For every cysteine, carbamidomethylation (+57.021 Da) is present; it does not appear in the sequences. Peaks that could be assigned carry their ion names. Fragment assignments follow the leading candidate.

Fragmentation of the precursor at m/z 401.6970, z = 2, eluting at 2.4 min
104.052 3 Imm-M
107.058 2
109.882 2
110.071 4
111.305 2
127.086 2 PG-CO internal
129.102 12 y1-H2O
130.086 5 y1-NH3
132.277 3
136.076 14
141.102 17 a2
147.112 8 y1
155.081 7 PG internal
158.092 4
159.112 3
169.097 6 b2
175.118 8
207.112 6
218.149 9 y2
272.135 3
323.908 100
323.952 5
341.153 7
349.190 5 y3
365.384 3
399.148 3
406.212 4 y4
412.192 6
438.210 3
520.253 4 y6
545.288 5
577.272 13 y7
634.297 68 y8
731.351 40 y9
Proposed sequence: APGGGGGMAK
Estimated confidence: confident
Elemental formula: C32H55N11O11S
Calculated mass: 801.3803 Da
Backbone bonds with an ion: 8 of 9
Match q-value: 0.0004
Measured neutral mass: 801.379 Da
Order taken from the database: none

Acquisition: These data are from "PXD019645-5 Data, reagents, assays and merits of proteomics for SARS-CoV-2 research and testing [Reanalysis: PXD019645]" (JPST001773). Proteolytic enzyme: trypsin. The measurements were made on Orbitrap Fusion Lumos.